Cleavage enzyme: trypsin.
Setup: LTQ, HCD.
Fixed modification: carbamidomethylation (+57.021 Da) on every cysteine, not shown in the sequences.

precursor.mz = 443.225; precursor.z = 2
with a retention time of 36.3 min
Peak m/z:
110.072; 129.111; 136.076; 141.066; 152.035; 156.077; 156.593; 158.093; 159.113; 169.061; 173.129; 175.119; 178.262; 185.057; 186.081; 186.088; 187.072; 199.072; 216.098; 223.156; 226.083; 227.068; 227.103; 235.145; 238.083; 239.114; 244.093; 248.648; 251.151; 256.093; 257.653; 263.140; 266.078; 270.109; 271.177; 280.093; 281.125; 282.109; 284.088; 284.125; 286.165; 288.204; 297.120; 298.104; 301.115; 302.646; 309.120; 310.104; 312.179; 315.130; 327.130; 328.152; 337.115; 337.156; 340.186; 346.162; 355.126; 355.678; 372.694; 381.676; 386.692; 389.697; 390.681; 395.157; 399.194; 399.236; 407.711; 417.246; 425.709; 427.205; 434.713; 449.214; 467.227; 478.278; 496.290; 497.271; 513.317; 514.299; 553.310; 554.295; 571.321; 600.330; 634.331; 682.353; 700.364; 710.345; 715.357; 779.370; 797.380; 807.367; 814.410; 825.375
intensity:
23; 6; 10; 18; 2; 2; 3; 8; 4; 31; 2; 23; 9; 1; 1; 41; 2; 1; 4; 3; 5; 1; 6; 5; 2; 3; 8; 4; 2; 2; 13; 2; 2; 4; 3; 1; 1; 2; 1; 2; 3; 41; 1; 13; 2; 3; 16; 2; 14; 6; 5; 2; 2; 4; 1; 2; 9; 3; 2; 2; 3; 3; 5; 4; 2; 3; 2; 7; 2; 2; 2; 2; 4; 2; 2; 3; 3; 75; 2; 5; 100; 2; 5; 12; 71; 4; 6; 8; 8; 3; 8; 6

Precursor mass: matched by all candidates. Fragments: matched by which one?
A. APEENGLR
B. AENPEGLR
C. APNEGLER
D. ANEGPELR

ANEGPELR, choice D. Count the b and y ions that match: 4 for A, 7 for B, 4 for C and 12 for D.

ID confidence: 99%
Annotated peaks: y1 at 175.119, y2 at 288.204, y3 at 417.246, y4 at 514.299, y4²⁺ at 257.653, y5 at 571.321, y5²⁺ at 286.165, y6 at 700.364, y7 at 814.410, y7²⁺ at 407.711, b2 at 186.088, b3 at 315.130, y2-NH3 at 271.177, y3-H2O at 399.236, y4-H2O at 496.290, y4-NH3 at 497.271, y4-H2O²⁺ at 248.648, y5-H2O at 553.310, y5-NH3 at 554.295, y6-H2O at 682.353, y7-NH3 at 797.380, y7-NH3²⁺ at 399.194, b2-NH3 at 169.061, b3-H2O at 297.120, b3-NH3 at 298.104, b4-NH3 at 355.126, a2 at 158.093, p-NH3²⁺ at 434.713, int. EG at 187.072, int. NE-CO at 216.098, int. NE-H2O at 226.083, int. PE at 227.103, int. NE at 244.093, int. EGP at 284.125, int. NEG at 301.115, int. PEL at 340.186